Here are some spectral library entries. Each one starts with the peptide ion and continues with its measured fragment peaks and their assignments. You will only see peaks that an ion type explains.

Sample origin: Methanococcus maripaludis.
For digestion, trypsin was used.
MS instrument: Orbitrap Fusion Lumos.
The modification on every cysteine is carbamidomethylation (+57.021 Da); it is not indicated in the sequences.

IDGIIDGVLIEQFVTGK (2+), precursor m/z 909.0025
286.138:100 (b3), 1305.703:69 (y12), 1034.582:44 (y9), 1190.669:41 (y11), 399.223:40 (b4), 1418.785:40 (y13), 371.227:38 (a4), 808.416:35 (y7), 921.496:33 (y8), 229.117:30 (b2)
305.181:26 (y3), 404.249:16 (y4), 551.313:14 (y5), 258.143:12 (a3), 627.335:11 (b6), 204.132:10 (y2), 679.374:9 (y6), 783.422:9 (b8), 1133.646:8 (y10), 201.121:8 (a2)
385.206:8 (internal IDGV), 129.101:8 (y1-H2O), 1400.790:7 (y13-H2O), 120.080:6 (immonium F), 258.106:6 (internal EQ), 755.429:6 (a8), 381.211:5 (b4-H2O)
ID confidence: 99%

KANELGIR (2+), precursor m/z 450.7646
84.080:100 (immonium K-NH3), 772.429:61 (y7), 345.224:53 (y3), 701.391:52 (y6), 175.118:47 (y1), 86.096:46 (immonium L/I), 84.044:39 (immonium E-H2O), 102.054:26 (immonium E), 458.308:20 (y4), 158.092:19 (y1-NH3)
ID confidence: 98%